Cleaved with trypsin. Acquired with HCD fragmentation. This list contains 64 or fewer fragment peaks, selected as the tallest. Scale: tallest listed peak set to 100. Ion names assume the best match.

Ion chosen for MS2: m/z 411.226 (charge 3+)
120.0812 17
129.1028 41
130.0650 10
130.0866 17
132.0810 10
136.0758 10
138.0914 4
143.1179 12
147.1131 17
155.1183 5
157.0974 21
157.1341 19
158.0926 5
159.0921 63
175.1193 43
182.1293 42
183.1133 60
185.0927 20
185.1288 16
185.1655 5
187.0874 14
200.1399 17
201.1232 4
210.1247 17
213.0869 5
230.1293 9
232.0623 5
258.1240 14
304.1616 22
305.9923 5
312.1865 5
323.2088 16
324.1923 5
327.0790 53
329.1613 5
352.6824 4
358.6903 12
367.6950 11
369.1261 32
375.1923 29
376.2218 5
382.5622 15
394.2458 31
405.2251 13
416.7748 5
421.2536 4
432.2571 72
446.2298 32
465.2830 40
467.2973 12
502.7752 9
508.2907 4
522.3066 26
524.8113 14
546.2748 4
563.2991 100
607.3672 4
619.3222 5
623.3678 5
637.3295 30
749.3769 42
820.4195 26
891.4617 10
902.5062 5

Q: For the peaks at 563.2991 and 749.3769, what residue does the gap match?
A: The gap equals 186.0778 and corresponds to tryptophan (W), which has a residue mass of 186.0793.

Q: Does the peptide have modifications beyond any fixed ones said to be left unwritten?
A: No, there is none to report.

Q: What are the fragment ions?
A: int(LA-CO) = 157.1341, y(1)-NH3 = 158.0926, Imm-W = 159.0921, y(1) = 175.1193, int(LA) = 185.1288, a(2) = 200.1399, b(2)-H2O = 210.1247, int(AW-CO) = 230.1293, int(AW) = 258.1240, y(2) = 304.1616, b(3)-H2O = 323.2088, b(3)-NH3 = 324.1923, int(AAW) = 329.1613, y(5)^2 = 375.1923, b(4)-H2O = 394.2458, parent-H2O^3 = 405.2251, y(3) = 432.2571, y(7)^2 = 446.2298, b(5)-H2O = 465.2830, y(8)^2 = 502.7752, y(4)-NH3 = 546.2748, y(4) = 563.2991, y(5) = 749.3769, y(6) = 820.4195

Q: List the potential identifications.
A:
  QVLAAWMKER [high]

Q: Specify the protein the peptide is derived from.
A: 5'-nucleotidase domain-containing protein 2 (NT5DC2, Q9H857), residues 421 to 430.